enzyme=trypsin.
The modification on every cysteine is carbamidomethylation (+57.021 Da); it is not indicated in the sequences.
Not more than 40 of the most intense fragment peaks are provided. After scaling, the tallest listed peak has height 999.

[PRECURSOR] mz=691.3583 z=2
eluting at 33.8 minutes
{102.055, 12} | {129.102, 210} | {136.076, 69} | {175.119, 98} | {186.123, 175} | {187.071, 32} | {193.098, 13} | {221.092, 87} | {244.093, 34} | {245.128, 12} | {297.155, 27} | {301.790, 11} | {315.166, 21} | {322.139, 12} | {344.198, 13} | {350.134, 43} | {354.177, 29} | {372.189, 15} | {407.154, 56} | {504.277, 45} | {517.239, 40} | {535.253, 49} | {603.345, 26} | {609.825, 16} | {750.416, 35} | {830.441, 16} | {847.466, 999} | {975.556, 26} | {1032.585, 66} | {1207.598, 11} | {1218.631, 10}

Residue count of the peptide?
Length: 12 residues.

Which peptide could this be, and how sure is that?
YGEGKPFVTLDR - 0.99

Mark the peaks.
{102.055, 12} imm E | {129.102, 210} n/a | {136.076, 69} imm Y | {175.119, 98} y1 | {186.123, 175} int GK | {187.071, 32} int GE | {193.098, 13} a2 | {221.092, 87} b2 | {244.093, 34} int GEG | {245.128, 12} int PF | {297.155, 27} int EGK-H2O | {301.790, 11} n/a | {315.166, 21} int EGK | {322.139, 12} a3 | {344.198, 13} int PFV | {350.134, 43} b3 | {354.177, 29} n/a | {372.189, 15} int GEGK | {407.154, 56} b4 | {504.277, 45} y4 | {517.239, 40} b5-H2O | {535.253, 49} b5 | {603.345, 26} y5 | {609.825, 16} y11++ | {750.416, 35} y6 | {830.441, 16} y7-NH3 | {847.466, 999} y7 | {975.556, 26} y8 | {1032.585, 66} y9 | {1207.598, 11} b11 | {1218.631, 10} n/a